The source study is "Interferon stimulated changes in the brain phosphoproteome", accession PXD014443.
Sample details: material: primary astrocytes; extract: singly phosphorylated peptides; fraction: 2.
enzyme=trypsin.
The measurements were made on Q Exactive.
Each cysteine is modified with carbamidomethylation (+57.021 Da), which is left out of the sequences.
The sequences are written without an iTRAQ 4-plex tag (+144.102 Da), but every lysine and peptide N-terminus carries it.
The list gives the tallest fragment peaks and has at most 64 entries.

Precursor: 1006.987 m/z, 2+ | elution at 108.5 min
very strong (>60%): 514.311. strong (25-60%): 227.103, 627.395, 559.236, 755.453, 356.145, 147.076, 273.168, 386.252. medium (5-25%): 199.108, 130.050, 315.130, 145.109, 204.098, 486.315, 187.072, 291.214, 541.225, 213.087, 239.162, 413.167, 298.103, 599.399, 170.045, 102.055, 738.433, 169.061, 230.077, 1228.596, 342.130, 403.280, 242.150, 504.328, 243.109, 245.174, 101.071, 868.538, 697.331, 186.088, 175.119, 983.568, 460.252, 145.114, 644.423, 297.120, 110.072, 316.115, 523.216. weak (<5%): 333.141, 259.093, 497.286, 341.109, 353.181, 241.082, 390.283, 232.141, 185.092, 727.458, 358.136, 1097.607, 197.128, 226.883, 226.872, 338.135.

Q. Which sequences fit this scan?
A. QLQIQIDNQNDPEEGQ (very strong, 99%)

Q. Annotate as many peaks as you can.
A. 147.08 is y1+ | 204.10 is y2+ | 333.14 is y3+ | 559.24 is y5+ | 273.17 is b1+ | 386.25 is b2+ | 514.31 is b3+ | 627.40 is b4+ | 755.45 is b5+ | 868.54 is b6+ | 983.57 is b7+ | 1097.61 is b8+ | 130.05 is y1-NH3+ | 186.09 is y2-H2O+ | 187.07 is y2-NH3+ | 315.13 is y3-H2O+ | 316.12 is y3-NH3+ | 541.23 is y5-H2O+ | 497.29 is b3-NH3+ | 738.43 is b5-NH3+ | 245.17 is a1+ | 486.32 is a3+ | 599.40 is a4+ | 727.46 is a5+ | 185.09 is DP-CO internal | 199.11 is PE-CO internal | 213.09 is DP internal | 227.10 is PE internal | 230.08 is DN internal | 241.08 is EE-H2O internal | 242.15 is LQ internal | 243.11 is NQ internal | 259.09 is EE internal | 338.14 is PEE-H2O internal | 342.13 is DPE internal | 356.15 is PEE internal | 358.14 is DNQ internal | 413.17 is PEEG internal | 101.07 is Imm-Q | 102.06 is Imm-E | 145.11 is whole tag

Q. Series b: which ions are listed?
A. b1, b2, b3, b4, b5, b6, b7 and b8.